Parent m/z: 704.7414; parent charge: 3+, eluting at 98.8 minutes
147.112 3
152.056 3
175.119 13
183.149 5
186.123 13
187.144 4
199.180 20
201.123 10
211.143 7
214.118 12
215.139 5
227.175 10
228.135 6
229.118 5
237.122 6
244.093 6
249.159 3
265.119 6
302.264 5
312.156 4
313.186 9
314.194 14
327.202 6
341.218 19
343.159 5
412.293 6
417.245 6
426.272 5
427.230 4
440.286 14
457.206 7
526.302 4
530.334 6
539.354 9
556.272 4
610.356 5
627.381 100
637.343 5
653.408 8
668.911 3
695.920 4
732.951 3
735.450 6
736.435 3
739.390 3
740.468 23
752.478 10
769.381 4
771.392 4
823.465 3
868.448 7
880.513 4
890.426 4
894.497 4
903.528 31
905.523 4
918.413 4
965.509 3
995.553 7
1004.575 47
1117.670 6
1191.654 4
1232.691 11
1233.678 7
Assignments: 627.381 -> y5, 1004.575 -> y8, 903.528 -> y7, 740.468 -> y6, 199.180 -> a2, 341.218 -> b3, 440.286 -> b4, 314.194 -> y5++, 175.119 -> y1, 186.123 -> int(NV-CO), 214.118 -> int(NV), 1232.691 -> y10, 201.123 -> int(DI-CO), 227.175 -> b2, 539.354 -> b5, 313.186 -> int(NVV), 995.553 -> b9, 211.143 -> int(LP), 457.206 -> int(NVQD), 417.245 -> y3, 530.334 -> y4, 265.119 -> int(TY), 237.122 -> int(TY-CO), 412.293 -> a4, 327.202 -> int(INV), 1117.670 -> y9, 244.093 -> int(QD), 228.135 -> int(IN), 183.149 -> int(LP-CO), 426.272 -> int(INVV), 610.356 -> y5-NH3, 229.118 -> int(DI), 343.159 -> int(VQD), 215.139 -> int(IT), 427.230 -> int(NVVN), 187.144 -> int(IT-CO), 880.513 -> b8
Peptide: LINVVNVQDITYLPLIER
Conf.: high
Other candidates: none close
Modifications: none; Chemical formula: C97H162N24O28; Monoisotopic mass: 2111.1990 Da; Matched intensity: 80%; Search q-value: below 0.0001; Source protein: Acetolactate synthase small subunit (ilvH, D1J7C0); Observed mass: 2111.202 Da; Order not fixed by the main ion series: N6-Q8, I16-E17

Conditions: The sample derives from Ectocarpus siliculosus. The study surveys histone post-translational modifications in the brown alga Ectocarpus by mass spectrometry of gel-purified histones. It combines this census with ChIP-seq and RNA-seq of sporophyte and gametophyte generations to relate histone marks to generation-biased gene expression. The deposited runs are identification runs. Sample conditions: strain: Ec32; material: histones from isolated nuclei; extract: acid-extracted histones, SDS-PAGE gel band, protease digest. enzyme=trypsin. Instrument used: Q Exactive HF-X. Fragmentation used: HCD.